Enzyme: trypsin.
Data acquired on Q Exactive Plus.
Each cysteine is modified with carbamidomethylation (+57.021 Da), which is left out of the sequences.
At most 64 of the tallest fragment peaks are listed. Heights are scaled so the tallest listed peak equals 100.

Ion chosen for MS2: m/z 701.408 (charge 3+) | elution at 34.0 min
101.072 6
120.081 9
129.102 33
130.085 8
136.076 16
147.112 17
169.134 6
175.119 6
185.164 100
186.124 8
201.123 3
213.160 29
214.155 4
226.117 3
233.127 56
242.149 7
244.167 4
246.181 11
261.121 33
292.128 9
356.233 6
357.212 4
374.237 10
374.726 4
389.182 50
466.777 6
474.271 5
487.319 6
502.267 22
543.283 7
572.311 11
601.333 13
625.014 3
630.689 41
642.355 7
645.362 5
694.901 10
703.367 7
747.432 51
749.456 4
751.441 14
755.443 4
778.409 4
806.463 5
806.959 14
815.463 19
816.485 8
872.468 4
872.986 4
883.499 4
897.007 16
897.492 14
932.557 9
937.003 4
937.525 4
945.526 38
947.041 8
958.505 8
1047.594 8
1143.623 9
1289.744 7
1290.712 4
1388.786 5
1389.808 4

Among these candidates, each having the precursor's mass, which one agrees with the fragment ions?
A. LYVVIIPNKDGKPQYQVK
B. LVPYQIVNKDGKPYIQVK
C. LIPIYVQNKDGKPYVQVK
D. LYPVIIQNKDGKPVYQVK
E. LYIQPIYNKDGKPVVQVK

Answer: B
Matched b and y ions by option: 4 for A, 19 for B, 4 for C, 4 for D and 4 for E.

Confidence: very high
Peak identities: {"a2": 185.164, "int PY-CO": 233.127, "y6": 747.432, "int PYQ": 389.182, "y16(3+)": 630.689, "y16(2+)": 945.526, "int PY": 261.121, "y1-H2O": 129.102, "b2": 213.160, "int PYQI": 502.267, "y14(2+)": 815.463, "y1": 147.112, "immonium Y": 136.076, "y15(2+)": 897.007, "y14-NH3(2+)": 806.959, "y13(2+)": 751.441, "b5": 601.333, "y2": 246.181, "y3": 374.237, "y12(2+)": 694.901, "y8": 932.557, "int YQ": 292.128, "y9": 1047.594, "int GK": 186.124, "y1-NH3": 130.085, "y11": 1289.744, "int QI": 242.149, "immonium Q": 101.072, "y4": 487.319, "y8(2+)": 466.777, "y14-H2O(2+)": 806.463, "y12": 1388.786, "y11(2+)": 645.362, "y3-NH3": 357.212, "int QI-CO": 214.155, "y4(2+)": 244.167, "y16-NH3(2+)": 937.003}